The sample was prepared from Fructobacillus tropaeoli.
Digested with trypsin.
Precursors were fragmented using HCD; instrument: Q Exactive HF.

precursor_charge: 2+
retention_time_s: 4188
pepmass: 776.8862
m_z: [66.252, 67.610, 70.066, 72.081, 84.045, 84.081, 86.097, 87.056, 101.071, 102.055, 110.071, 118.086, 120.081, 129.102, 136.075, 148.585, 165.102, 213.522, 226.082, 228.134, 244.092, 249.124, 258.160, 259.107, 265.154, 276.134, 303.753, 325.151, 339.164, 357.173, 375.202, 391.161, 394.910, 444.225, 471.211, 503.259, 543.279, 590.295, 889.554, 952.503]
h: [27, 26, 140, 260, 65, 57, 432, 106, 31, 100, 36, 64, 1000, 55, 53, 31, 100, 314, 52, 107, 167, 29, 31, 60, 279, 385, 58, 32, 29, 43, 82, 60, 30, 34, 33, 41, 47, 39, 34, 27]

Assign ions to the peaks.
y(1) +V (118.09) | y(2) +F (265.15) | b(2) +FQ (276.13) | b(3) +V (375.20) | b(4) +Q (503.26) | b(5) +S (590.30) | b(2)-NH3 (259.11) | int(EN-H2O) (226.08) | int(QV) (228.13) | int(EN) (244.09) | int(ENL-H2O) (339.16) | int(ENL) (357.17) | int(NEF) (391.16) | immonium V (72.08) | immonium E-H2O (84.05) | immonium L/I (86.10) | immonium N (87.06) | immonium Q (101.07) | immonium E (102.06) | immonium F (120.08)

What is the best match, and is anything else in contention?
1) FQVQSVENLNEFV | 0.99